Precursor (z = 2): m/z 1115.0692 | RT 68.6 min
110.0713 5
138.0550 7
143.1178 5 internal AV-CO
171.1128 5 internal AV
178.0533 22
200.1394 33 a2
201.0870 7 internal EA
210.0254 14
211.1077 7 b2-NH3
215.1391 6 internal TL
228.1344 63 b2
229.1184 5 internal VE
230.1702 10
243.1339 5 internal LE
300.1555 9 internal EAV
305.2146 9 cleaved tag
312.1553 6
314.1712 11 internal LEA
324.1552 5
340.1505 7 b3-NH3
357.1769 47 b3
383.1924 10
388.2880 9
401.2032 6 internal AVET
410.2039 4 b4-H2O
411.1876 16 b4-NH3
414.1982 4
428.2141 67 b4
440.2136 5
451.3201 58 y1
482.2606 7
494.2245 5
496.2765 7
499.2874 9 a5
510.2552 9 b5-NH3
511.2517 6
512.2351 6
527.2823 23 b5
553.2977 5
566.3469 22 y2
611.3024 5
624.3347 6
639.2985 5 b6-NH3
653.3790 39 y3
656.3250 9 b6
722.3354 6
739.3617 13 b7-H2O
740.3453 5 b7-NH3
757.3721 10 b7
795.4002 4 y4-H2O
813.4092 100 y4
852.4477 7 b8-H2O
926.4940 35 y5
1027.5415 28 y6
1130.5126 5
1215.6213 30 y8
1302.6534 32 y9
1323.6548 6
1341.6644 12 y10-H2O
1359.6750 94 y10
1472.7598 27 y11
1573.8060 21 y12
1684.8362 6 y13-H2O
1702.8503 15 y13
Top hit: NLEAVETLGSTSTIC(cam)SDK(tmtpro)
P(correct): 0.99
Runners-up: none in contention
Modified residues: carbamidomethylation on C15 and a TMTpro tag on K18 | Mass error: +3.2 ppm | Share of listed intensity explained: 85% | Cleavages seen: 15 of 17 | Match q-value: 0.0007 | Observed mass: 2228.124 Da

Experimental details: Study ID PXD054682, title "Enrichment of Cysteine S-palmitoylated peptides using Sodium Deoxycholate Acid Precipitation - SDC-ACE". Species in the dataset: Acyrthosiphon pisum and Mus musculus. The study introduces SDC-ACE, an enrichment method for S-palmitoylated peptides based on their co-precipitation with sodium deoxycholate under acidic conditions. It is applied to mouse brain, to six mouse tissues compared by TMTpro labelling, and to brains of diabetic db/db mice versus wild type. The sample: material: tissue membrane protein fraction (pooled TMT mix of six tissues); tmt channels: kidney, heart, brain, liver, brown adipose tissue, white adipose tissue (2 replicates each), tissue mixture; extract: SDC-ACE enriched de-palmitoylated peptides; method: TMTpro labelling, high pH RP fractionation, Orbitrap Exploris 480, HCD; fraction: high pH fraction 04. Proteins were digested with trypsin. Note that fragmentation was by HCD.